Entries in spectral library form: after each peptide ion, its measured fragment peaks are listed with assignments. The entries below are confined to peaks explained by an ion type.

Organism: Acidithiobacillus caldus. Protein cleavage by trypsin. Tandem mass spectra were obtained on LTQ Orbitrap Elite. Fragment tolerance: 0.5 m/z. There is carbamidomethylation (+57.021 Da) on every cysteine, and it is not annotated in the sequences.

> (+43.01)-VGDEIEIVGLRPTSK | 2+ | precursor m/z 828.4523
- 414.24 | 7 y_4-H2O
- 415.18 | 9 y_4-NH3
- 427.11 | 12 b_4-NH3
- 432.24 | 33 y_4
- 433.21 | 5 y_4 13C
- 444.21 | 18 b_4
- 540.25 | 8 b_5-NH3
- 557.26 | 15 b_5
- 588.35 | 37 y_5
- 589.39 | 10 y_5 13C
- 606.89 | 12 y_11^2+
- 669.27 | 17 b_6-NH3
- 671.40 | 34 y_12^2+
- 686.32 | 37 b_6
- 701.46 | 13 y_6
- 740.41 | 13 y_7-H2O
- 757.43 | 40 y_14^2+
- 758.47 | 100 y_7
- 759.48 | 31 y_7 13C
- 820.43 | 86 prec-NH3^2+
- 857.51 | 74 y_8
- 858.53 | 30 y_8 13C
- 898.39 | 11 b_8
- 955.52 | 5 b_9
- 970.62 | 48 y_9
- 971.57 | 23 y_9 13C
- 1099.67 | 53 y_10
- 1100.67 | 27 y_10 13C
- 1207.64 | 15 b_11-NH3
- 1208.67 | 13 b_11-NH3 13C
- 1212.77 | 8 y_11
- 1213.64 | 6 y_11 13C
- 1224.71 | 37 b_11
- 1225.66 | 19 b_11 13C
How sure: very likely, 85%